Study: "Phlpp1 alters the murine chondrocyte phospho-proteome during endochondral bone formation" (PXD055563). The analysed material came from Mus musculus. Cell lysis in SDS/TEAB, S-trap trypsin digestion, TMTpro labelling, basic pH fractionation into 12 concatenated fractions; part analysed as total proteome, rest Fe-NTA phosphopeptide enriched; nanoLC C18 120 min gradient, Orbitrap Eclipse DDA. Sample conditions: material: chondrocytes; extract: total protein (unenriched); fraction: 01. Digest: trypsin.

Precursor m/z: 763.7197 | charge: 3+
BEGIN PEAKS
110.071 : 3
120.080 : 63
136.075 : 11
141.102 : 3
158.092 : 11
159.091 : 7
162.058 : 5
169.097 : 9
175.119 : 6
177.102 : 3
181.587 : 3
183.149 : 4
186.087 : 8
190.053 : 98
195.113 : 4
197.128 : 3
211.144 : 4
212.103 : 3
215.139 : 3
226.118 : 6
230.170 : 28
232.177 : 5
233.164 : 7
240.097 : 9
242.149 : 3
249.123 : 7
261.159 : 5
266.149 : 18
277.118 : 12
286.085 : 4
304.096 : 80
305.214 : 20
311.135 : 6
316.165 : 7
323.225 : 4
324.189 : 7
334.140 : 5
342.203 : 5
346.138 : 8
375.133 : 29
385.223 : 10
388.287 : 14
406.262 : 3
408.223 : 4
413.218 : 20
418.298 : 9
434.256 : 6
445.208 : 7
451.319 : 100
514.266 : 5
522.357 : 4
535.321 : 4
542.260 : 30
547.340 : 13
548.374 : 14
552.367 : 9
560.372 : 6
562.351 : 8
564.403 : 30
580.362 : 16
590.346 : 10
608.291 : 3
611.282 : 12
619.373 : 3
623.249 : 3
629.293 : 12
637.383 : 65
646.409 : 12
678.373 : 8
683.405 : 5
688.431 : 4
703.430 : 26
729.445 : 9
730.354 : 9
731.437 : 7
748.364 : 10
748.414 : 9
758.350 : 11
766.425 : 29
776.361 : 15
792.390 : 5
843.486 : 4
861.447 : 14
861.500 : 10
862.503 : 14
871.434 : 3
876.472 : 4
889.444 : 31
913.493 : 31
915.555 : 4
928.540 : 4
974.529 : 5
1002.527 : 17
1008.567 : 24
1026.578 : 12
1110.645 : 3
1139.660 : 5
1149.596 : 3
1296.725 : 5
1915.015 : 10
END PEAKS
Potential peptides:
1. [Acetyl]-M[Oxidation]NAPPAFESFLLFEGEK[TMTpro] 99%
Modifications: acetylation on the N-terminus, oxidation on M1 and a TMTpro tag on K17 | Elemental formula: C100[13C]7H158N20[15N]2O31S | Calculated monoisotopic mass: 2288.1360 Da | Mass error: +0.6 ppm | Explained intensity: 61% | Source protein: DNA-directed RNA polymerase II subunit RPB11 (Polr2j, O08740) | Species: Mus musculus
Fragment annotation: 451.319 = y1 | 580.362 = y2 | 637.383 = y3 | 766.425 = y4 | 913.493 = y5 | 1026.578 = y6 | 1139.660 = y7 | 1915.015 = y14 | 190.053 = b1 | 304.096 = b2 | 375.133 = b3 | 562.351 = y2-18 | 619.373 = y3-18 | 748.414 = y4-18 | 1008.567 = y6-18 | 678.373 = y9-18^2 | 240.097 = b2-64 | 286.085 = b2-18 | 311.135 = b3-64 | 623.249 = b6-17 | 162.058 = a1 | 141.102 = int AP-28 | 158.092 = int NA-28 | 169.097 = int AP | 186.087 = int NA | 195.113 = int PP | 233.164 = int FL-28 | 249.123 = int FE-28 | 261.159 = int FL | 266.149 = int APP | 277.118 = int FE | 316.165 = int PAF | 334.140 = int FEG | 413.218 = int PPAF | 445.208 = int PAFE | 542.260 = int PPAFE | 629.293 = int PPAFES | 120.080 = immonium F | 305.214 = whole tag